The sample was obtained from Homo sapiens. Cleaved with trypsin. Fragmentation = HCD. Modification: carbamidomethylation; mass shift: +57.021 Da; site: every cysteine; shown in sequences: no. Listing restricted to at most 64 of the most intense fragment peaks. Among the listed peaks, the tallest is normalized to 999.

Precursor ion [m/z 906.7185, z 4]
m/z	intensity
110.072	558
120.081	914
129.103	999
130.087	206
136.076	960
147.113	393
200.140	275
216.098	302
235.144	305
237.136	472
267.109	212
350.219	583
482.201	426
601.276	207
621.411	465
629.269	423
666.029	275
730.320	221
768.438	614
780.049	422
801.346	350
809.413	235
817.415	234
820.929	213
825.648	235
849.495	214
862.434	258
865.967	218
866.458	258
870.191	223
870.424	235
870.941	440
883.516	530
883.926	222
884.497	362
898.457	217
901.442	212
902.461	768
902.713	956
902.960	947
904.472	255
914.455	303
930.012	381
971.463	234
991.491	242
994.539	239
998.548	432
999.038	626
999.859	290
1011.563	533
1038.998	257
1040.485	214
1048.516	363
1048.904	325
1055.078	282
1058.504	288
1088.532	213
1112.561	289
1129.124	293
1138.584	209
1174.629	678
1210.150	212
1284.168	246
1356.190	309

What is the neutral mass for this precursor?
3622.845 Da [(m/z − 1.00728) × 4].

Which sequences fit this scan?
SQEHFTALGSFYFLHESLKNIYQFDFKAKK
Probability correct: 0.99

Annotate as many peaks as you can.
* 110.072 = imm H
* 120.081 = imm F
* 129.103 = y1-H2O
* 130.087 = y1-NH3
* 136.076 = imm Y
* 147.113 = y1
* 200.140 = KA internal
* 216.098 = b2
* 267.109 = EH internal
* 482.201 = b4
* 601.276 = a5
* 621.411 = y5
* 629.269 = b5
* 666.029 = y16³⁺
* 730.320 = b6
* 801.346 = b7
* 817.415 = b21³⁺
* 883.516 = y7
* 902.461 = prec-NH3⁴⁺
* 902.713 = prec-NH3⁴⁺ isotope
* 902.960 = prec-NH3⁴⁺ 2nd isotope
* 930.012 = y15²⁺
* 971.463 = b9
* 994.539 = y8-NH3
* 998.548 = y16²⁺
* 1011.563 = y8
* 1038.998 = b18-H2O²⁺
* 1040.485 = b10-H2O
* 1055.078 = y17²⁺
* 1058.504 = b10
* 1174.629 = y9
* 1210.150 = y19²⁺